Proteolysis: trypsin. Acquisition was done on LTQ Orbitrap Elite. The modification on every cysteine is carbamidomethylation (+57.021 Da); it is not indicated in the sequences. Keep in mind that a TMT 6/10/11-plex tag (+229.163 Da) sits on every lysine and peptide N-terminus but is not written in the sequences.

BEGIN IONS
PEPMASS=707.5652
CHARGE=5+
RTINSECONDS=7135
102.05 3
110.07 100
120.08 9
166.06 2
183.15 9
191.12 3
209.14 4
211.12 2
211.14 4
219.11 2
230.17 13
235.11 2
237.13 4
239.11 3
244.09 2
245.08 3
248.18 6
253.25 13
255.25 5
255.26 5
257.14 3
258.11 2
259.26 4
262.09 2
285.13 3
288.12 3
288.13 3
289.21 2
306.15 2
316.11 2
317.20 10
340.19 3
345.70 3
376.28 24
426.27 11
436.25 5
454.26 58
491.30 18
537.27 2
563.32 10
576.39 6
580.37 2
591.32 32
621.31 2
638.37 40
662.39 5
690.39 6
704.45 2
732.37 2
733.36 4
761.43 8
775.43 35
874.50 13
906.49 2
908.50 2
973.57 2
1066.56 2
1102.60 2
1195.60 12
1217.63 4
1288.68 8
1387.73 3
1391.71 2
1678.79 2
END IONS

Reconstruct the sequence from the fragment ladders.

Precursor m/z 707.5652, charge 5+, neutral mass 3532.790 Da.

We read the y series from the C-terminus, starting from water plus a proton (19.018):
y1 376.28: +357.26 = K(+229.16)
y2 491.30: +115.02 = D
y3 638.37: +147.07 = F
y4 775.43: +137.06 = H
y5 874.50: +99.07 = V
y6 973.57: +99.07 = V
y7 1102.60: +129.03 = E
y8 1217.63: +115.03 = D
y9 1288.68: +71.05 = A
y10 1387.73: +99.05 = V
Last y ion to MH+: 2146.07 = a gap, left open

b ions, from the N-terminus, starting at a proton (1.007):
b1 317.20: +316.19 = S with the terminal +229.16
b2 454.26: +137.06 = H
b3 591.32: +137.06 = H
b4 690.39: +99.07 = V
b5 761.43: +71.04 = A
b6 908.50: +147.07 = F
b8 1066.56: +158.06 = possibly A + S, or G + T (order not shown)
b9 1195.60: +129.04 = E

b 1195.60 plus y 1387.73 differs from the neutral mass plus two protons by 951.47 = a gap, left open

The steps fix SHHVAF(158.06 Da)E(951.47 Da)VADEVVHFDK, where a mass stands for residues that they leave open.

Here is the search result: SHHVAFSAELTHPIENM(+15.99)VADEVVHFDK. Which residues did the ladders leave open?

158.06: SA, 158.069 by calculation
951.47: LTHPIENM(+15.99), 951.448 by calculation
Its calculated mass is 3532.781 Da, and the precursor gives 3532.790.

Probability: 95%
Annotated peaks:
* 102.05 = imm(E)
* 110.07 = imm(H)
* 120.08 = imm(F)
* 183.15 = int PI-CO
* 191.12 = int AF-CO
* 209.14 = int HV-CO
* 211.12 = int TH-CO
* 211.14 = int PI
* 219.11 = int AF
* 230.17 = intact tag
* 235.11 = int FS
* 237.13 = int HV
* 239.11 = int TH
* 244.09 = int EN
* 245.08 = int DE
* 257.14 = int HF-CO
* 262.09 = int NM(+15.99)
* 285.13 = int HF
* 288.12 = int SAE
* 288.13 = int AFS-H2O
* 289.21 = a1
* 306.15 = int AFS
* 316.11 = int ADE
* 317.20 = b1
* 340.19 = int PIE
* 345.70 = b4 2+
* 376.28 = y1
* 426.27 = a2
* 436.25 = b2-H2O
* 454.26 = b2
* 491.30 = y2
* 563.32 = a3
* 591.32 = b3
* 638.37 = y3
* 662.39 = a4
* 690.39 = b4
* 761.43 = b5
* 775.43 = y4
* 874.50 = y5
* 908.50 = b6
* 973.57 = y6
* 1066.56 = b8
* 1102.60 = y7
* 1195.60 = b9
* 1217.63 = y8
* 1288.68 = y9
* 1387.73 = y10